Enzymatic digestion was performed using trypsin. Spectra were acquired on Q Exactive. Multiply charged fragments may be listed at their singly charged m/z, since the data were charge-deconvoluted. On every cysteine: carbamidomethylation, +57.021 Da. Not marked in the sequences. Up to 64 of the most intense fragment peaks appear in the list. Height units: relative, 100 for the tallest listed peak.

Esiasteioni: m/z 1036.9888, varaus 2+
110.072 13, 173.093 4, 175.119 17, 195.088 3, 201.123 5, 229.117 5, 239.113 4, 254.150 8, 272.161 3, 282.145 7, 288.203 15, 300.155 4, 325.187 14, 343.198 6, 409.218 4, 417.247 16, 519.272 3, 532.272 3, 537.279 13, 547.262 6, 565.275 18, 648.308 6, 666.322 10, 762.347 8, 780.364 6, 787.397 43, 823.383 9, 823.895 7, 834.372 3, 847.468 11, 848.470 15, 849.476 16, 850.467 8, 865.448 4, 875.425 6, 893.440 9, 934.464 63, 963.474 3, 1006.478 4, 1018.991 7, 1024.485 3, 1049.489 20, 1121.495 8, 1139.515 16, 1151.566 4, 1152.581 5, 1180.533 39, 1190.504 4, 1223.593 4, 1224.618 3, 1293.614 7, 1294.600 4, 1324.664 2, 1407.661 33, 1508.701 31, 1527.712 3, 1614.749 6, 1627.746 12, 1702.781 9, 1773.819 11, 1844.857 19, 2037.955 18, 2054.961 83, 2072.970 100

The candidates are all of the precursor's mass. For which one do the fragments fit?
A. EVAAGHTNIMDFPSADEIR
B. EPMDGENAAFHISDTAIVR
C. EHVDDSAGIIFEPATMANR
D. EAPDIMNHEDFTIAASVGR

The answer is A, EVAAGHTNIMDFPSADEIR. Ion types: b and y; matched: 23 for A, 1 for B, 1 for C and 1 for D.

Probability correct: 99%
Marked peaks:
110.072,Imm-H
175.119,y1
195.088,int GH
201.123,a2
229.117,b2
239.113,int HT
272.161,a3
282.145,b3-H2O
288.203,y2
300.155,b3
417.247,y3
532.272,y4
537.279,a6
547.262,b6-H2O
565.275,b6
648.308,b7-H2O
666.322,b7
762.347,b8-H2O
780.364,b8
787.397,y7
823.383,y14^2
865.448,a9
875.425,b9-H2O
893.440,b9
934.464,y8
963.474,y18-H2O^2
1006.478,b10-H2O
1024.485,b10
1049.489,y9
1121.495,b11-H2O
1139.515,b11
1180.533,y10
1293.614,y11
1407.661,y12
1508.701,y13
1627.746,y14-H2O
1702.781,y15
1773.819,y16
1844.857,y17
2072.970,precursor